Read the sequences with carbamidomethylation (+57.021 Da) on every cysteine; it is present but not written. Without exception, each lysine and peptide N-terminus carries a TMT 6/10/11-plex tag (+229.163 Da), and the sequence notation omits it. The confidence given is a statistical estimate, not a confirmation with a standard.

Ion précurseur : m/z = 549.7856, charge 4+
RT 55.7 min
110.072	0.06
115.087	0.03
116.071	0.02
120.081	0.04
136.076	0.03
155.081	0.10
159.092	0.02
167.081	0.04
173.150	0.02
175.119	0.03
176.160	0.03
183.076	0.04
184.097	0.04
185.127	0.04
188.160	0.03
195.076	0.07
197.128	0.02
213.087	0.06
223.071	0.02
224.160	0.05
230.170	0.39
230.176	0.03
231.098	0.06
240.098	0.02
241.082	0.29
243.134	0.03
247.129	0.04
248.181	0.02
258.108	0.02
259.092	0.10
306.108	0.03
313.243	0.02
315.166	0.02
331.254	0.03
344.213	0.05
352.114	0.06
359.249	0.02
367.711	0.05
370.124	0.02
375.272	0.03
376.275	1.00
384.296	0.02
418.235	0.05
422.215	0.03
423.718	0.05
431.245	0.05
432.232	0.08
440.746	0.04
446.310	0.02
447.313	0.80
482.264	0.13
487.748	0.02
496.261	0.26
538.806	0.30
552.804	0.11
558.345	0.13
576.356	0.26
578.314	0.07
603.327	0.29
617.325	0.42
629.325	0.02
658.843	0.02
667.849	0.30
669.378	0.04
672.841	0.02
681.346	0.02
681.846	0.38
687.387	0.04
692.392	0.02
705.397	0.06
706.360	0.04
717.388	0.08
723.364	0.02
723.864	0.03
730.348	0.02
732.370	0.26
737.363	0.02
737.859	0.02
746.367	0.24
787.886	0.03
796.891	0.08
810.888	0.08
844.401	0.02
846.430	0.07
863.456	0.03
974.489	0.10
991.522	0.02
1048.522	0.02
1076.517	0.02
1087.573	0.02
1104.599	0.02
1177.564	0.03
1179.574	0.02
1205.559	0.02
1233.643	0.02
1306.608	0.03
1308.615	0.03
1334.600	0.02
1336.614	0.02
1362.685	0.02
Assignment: NSFREQLEEEEEAK
Confidence: very high
PTMs: only the fixed ones
Elemental formula: C88[13C]8H152N22[15N]2O34
Calculated monoisotopic mass: 2195.1112 Da
Error: +1.0 ppm
Matched intensity: 65%
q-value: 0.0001
Protein: Myosin-9 (MYH9, P35579)
Residues: 1339-1352
Organism: Homo sapiens
Observed mass: 2195.113 Da
Residues the ladder does not order: none
What each peak is: 120.081 = Imm-F, 224.160 = y2++, 230.170 = intact tag, 231.098 = internal EE-CO, 240.098 = internal EQ-H2O, 241.082 = internal EE-H2O, 243.134 = internal LE, 258.108 = internal EQ, 259.092 = internal EE, 344.213 = b1, 359.249 = y1-NH3, 367.711 = b4++, 376.275 = y1, 423.718 = b5-NH3++, 431.245 = b2, 432.232 = b5++, 447.313 = y2, 487.748 = b6-NH3++, 496.261 = b6++, 552.804 = b7++, 558.345 = y3-H2O, 576.356 = y3, 578.314 = b3, 617.325 = b8++, 672.841 = b9-H2O++, 681.846 = b9++, 687.387 = y4-H2O, 705.397 = y4, 717.388 = b4-NH3, 737.363 = b10-H2O++, 737.859 = b10-NH3++, 746.367 = b10++, 810.888 = b11++, 846.430 = b5-NH3, 863.456 = b5, 974.489 = b6-NH3, 991.522 = b6, 1087.573 = b7-NH3, 1104.599 = b7, 1233.643 = b8, 1362.685 = b9

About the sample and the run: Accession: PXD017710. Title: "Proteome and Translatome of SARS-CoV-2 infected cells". Organism: Homo sapiens. The protease used was trypsin. The measurements used Q Exactive HF as the mass spectrometer and HCD for fragmentation.